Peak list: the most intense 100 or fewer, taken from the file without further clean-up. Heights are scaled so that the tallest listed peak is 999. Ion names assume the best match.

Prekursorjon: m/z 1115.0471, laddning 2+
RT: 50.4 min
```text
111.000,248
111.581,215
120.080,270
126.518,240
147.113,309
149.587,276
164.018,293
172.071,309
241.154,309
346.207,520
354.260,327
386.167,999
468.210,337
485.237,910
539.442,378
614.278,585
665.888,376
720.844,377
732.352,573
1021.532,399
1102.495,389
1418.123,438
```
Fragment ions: 147.113 -> y1 | 346.207 -> y3 | 386.167 -> b4 | 468.210 -> b5-NH3 | 485.237 -> b5 | 614.278 -> b6 | 732.352 -> y7
Interpretation: [Delta:H(2)C(2)]-SSANVEVLTQDVDIAADEAQK
ID confidence: very low

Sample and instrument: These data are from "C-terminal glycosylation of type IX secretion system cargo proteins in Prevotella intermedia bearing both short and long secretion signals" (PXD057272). Taxonomy: Prevotella intermedia ATCC 25611 = DSM 20706. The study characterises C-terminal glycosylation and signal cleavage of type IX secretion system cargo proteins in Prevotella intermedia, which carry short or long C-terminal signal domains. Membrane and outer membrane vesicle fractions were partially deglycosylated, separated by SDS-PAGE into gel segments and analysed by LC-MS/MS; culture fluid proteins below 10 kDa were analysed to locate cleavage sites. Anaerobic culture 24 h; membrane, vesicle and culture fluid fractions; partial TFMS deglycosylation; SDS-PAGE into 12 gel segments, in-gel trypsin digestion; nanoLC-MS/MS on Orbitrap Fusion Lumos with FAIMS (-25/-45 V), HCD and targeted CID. Sample details: strain: ATCC 25611; medium: brain-heart infusion and tryptic soy broth with hemin, vitamin K and cysteine; time: 24 h growth. Digestion was done with trypsin. MS instrument: Orbitrap Fusion Lumos.